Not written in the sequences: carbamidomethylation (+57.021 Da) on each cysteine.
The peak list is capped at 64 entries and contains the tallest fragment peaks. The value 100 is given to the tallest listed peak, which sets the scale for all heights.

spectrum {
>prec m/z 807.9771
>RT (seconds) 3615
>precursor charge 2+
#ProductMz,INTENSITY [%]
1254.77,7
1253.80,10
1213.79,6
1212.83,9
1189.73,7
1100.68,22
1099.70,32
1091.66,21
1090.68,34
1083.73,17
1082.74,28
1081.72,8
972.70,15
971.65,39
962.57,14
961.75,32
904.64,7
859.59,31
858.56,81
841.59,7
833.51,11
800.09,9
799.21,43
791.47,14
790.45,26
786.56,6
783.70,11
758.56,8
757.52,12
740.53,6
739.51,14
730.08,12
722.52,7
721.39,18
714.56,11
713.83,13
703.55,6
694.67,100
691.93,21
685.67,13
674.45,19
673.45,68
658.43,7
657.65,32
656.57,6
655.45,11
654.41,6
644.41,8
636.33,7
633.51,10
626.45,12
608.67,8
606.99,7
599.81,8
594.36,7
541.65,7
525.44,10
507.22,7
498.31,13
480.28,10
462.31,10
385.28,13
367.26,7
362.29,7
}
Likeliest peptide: STITIQIGKPTINTK, 80% / STITIQLGKPTINTK, 15%
Peak labels (first sequence): y3 = 362.29, b4-H2O = 385.28, b5-H2O = 498.31, y11++ = 606.99, b6-H2O = 626.45, b6 = 644.41, y6-H2O = 655.45, y12++ = 657.65, y6 = 673.45, y6 isotope = 674.45, b7-H2O = 739.51, b7 = 757.52, a8 = 786.56, parent-H2O++ = 799.21, y8-NH3 = 841.59, y8 = 858.56, y8 isotope = 859.59, y9 = 971.65, y9 isotope = 972.70, y10-H2O = 1081.72, y10-NH3 = 1082.74, y10-NH3 isotope = 1083.73, y10 = 1099.70, y10 isotope = 1100.68, y11 = 1212.83, y11 isotope = 1213.79, b12 = 1253.80, b12 isotope = 1254.77

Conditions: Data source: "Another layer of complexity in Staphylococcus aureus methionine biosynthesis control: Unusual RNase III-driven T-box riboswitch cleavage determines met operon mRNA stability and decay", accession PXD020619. The sample was prepared from Staphylococcus aureus subsp. aureus str. Newman. Recorded for this sample: strain: Newman; material: cells; medium: chemically defined medium without methionine; treatment: methionine addition after methionine deprivation; dose: 10 mM methionine; time: 240 min after methionine addition; method: Orbitrap Elite, label-free. Proteins were proteolysed with trypsin. Note that fragmentation was by CID. Expect fragment mass errors of up to 0.5 m/z.